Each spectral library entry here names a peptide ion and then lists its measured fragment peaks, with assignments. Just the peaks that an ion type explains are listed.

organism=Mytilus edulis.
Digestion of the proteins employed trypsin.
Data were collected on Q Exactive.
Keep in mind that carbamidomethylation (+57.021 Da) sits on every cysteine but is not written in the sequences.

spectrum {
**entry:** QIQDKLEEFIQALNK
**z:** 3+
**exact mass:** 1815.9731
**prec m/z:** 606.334
# m/z (Th)  Rel. Int.  Annotation
129.102  848  y1-18
130.086  256  y1-17
147.112  234  y1
214.154  587  a2
224.139  227  b2-18
225.122  197  b2-17
242.149  352  b2
244.128  506  y2-17
261.155  832  y2
313.186  422  int(IQA)
352.196  191  b3-18
374.238  407  y3
445.275  955  y4
556.308  927  y5-17
573.334  999  y5
595.323  174  b5-18
596.307  209  b5-17
600.324  350  precursor-18^3
686.418  712  y6
709.386  335  b6-17
779.912  227  y13-17^2
833.482  438  y7
838.427  269  b7-17
962.528  385  y8
967.476  562  b8-17
1091.572  332  y9
1114.542  201  b9-17
1204.650  175  y10
}
Estimated confidence: 0.99

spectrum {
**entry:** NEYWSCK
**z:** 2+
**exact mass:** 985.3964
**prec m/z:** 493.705
# m/z (Th)  Rel. Int.  Annotation
84.045  366  imm(E-18)
84.081  999  imm(K-17)
87.055  355  a1
102.055  509  imm(E)
129.102  924  y1-18
130.086  409  y1-17
136.075  711  imm(Y)
147.112  538  y1
159.091  343  imm(W)
216.097  620  a2
226.082  227  b2-18
244.092  324  b2
307.142  568  y2
394.174  887  y3
580.253  622  y4
743.315  357  y5
}
Estimated confidence: 0.99

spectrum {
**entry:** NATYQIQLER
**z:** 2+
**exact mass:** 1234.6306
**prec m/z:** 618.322
# m/z (Th)  Rel. Int.  Annotation
86.097  897  imm(L/I)
87.055  168  a1
101.071  169  imm(Q)
102.055  241  imm(E)
136.075  999  imm(Y)
158.092  358  a2
175.119  399  y1
186.087  229  b2
269.124  263  b3-18
545.304  315  y4
658.387  452  y5
769.418  174  y6-17
786.444  551  y6
949.506  571  y7
1050.556  502  y8
}
Estimated confidence: 0.99

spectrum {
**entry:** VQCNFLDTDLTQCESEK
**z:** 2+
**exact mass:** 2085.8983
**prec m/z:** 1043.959
# m/z (Th)  Rel. Int.  Annotation
147.112  102  y1
228.134  218  b2
275.079  188  int(CN)
649.281  120  b5
652.260  447  y5
780.319  182  y6
881.364  457  y7
994.447  231  y8
1210.522  216  y10
1325.560  999  y11
1699.751  164  y14
}
Estimated confidence: 0.99

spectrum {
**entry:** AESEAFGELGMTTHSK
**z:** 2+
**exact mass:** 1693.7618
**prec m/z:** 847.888
# m/z (Th)  Rel. Int.  Annotation
120.080  199  imm(F)
129.102  231  y1-18
147.112  90  y1
173.091  117  a2
199.070  107  int(ES-18)
201.086  471  b2
217.081  280  int(ES)
219.112  77  int(AF)
225.098  77  int(HS)
239.112  94  int(TH)
270.107  224  b3-18
288.118  484  b3
371.203  313  y3
399.149  126  b4-18
405.176  89  int(EAFG)
472.250  279  y4
573.296  225  y5
704.335  112  y6
761.354  416  y7
874.439  482  y8
1042.505  75  y10-18
1060.507  999  y10
1207.575  633  y11
1260.610  79  y12-18
1278.609  350  y12
}
Estimated confidence: 0.99